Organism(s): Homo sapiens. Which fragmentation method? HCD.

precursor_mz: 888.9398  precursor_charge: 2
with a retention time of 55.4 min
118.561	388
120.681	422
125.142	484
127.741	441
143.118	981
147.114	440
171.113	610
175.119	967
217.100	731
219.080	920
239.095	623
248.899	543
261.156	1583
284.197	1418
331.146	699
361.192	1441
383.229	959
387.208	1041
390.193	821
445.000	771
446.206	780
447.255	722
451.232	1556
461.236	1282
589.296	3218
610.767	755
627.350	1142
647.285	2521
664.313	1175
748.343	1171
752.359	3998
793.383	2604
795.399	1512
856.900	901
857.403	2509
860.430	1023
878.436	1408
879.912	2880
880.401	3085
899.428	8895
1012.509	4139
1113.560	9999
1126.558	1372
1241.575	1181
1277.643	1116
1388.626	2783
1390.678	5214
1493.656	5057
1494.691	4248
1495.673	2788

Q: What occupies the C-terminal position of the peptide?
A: Lysine (K)

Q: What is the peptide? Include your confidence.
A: IIC[Carbamidomethyl]NYTIFYQAEGGK, probability 0.99

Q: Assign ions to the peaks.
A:
* 147.114 = y1
* 261.156 = y3
* 387.208 = b3
* 461.236 = y5
* 589.296 = y6
* 647.285 = b5-17
* 664.313 = b5
* 748.343 = b6-17
* 752.359 = y7
* 860.430 = b7-18
* 899.428 = y8
* 1012.509 = y9
* 1113.560 = y10
* 1390.678 = y12

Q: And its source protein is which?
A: Interleukin-31 receptor subunit alpha (IL31RA, Q8NI17), residues 452 to 466.

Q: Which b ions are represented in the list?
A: b3 and b5.